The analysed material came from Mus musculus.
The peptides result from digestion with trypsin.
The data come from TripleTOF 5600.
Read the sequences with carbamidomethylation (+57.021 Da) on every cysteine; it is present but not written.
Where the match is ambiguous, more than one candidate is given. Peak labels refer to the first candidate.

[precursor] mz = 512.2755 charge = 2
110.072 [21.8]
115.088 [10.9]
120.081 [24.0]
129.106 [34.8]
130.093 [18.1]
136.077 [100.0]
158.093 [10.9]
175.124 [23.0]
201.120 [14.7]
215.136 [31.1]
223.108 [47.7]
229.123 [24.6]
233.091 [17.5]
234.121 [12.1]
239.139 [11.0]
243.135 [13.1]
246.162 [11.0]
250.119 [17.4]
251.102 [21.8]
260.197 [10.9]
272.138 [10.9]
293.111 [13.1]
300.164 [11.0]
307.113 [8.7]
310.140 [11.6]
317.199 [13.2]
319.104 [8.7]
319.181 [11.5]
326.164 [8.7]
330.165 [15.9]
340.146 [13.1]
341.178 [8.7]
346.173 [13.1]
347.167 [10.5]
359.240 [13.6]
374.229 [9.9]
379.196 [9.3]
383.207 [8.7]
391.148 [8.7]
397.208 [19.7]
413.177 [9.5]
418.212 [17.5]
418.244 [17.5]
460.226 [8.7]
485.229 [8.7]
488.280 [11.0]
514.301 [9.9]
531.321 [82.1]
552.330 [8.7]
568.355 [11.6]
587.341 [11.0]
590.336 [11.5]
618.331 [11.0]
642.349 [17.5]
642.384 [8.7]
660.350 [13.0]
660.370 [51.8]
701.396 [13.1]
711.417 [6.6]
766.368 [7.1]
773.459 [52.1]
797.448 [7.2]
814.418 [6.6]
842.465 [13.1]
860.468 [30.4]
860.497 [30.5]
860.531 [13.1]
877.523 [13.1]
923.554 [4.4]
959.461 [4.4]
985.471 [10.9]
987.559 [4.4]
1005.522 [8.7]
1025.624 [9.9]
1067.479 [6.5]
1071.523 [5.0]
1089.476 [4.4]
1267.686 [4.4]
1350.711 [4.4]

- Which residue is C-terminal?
  It is arginine (R).

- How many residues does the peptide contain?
  Its length is 9 residues.

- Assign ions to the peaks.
  136.077 = immonium Y | 531.321 = y5 | 773.459 = y7 | 660.370 = y6 | 223.108 = a2 | 860.497 = y8 | 251.102 = b2 | 233.091 = b2-H2O | 418.244 = y4 | 642.349 = y6-H2O | 330.165 = internal SLE | 317.199 = y3 | 346.173 = b3-H2O | 842.465 = y8-H2O | 246.162 = y2 | 300.164 = y3-NH3 | 158.093 = y1-NH3 | 514.301 = y5-NH3

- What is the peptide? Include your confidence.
  YSLELTAAR 99%

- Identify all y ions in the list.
  y2, y3, y4, y5, y6, y7 and y8.